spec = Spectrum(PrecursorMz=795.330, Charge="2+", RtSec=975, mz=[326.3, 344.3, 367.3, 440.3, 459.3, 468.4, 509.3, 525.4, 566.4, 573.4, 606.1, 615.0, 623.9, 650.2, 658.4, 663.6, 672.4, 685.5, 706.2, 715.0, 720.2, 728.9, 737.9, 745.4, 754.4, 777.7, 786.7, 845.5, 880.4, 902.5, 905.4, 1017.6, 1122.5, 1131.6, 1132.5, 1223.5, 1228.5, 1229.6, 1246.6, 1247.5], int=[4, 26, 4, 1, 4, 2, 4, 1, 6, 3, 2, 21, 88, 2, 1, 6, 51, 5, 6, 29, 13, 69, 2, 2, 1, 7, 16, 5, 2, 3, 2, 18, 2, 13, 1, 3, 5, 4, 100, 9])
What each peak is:
* 344.3 = y3 +PID
* 459.3 = y4 +D
* 573.4 = y5 +N
* 745.4 = y7 +GD
* 905.4 = y8 +C[Carbamidomethyl]
* 1122.5 = y10 +GC[Carbamidomethyl]
* 1223.5 = y11 +T
* 367.3 = b1 +[TMT6plex]-H
* 468.4 = b2 +T
* 525.4 = b3 +G
* 685.5 = b4 +C[Carbamidomethyl]
* 845.5 = b5 +C[Carbamidomethyl]
* 902.5 = b6 +G
* 1017.6 = b7 +D
* 509.3 = b7²⁺
* 1131.6 = b8 +N
* 566.4 = b8²⁺
* 1246.6 = b9 +D
* 623.9 = b9²⁺
* 672.4 = b10²⁺ +P
* 728.9 = b11²⁺ +I
* 326.3 = y3-H2O
* 1228.5 = b9-H2O
* 615.0 = b9-H2O²⁺
* 786.7 = p-H2O²⁺
* 1132.5 = b8 isotope
* 1247.5 = b9 isotope
Assignment: [TMT6plex]-HTGC[Carbamidomethyl]C[Carbamidomethyl]GDNDPID
How sure: almost certain, 99%
Molecular formula: C59[13C]4H97N18[15N]O25S2
Calculated mass: 1588.6449 Da
Intensity explained: 86%
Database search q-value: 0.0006
Taxon: Homo sapiens

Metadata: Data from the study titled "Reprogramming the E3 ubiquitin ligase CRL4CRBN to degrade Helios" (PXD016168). The sample comes from Homo sapiens. Recorded for this sample: run type: fraction series; strain: Jurkat; material: cells; health: T-cell acute lymphoblastic leukemia cell line; time: 4 hours; tmt channels: vehicle (DMSO) x3, ALV1 1 µM, ALV2 1 µM; fraction: 20. Proteolytic enzyme: trypsin. MS/MS on Orbitrap Fusion Lumos, fragmentation by CID. The fragment scans are low resolution (about ±0.5 m/z).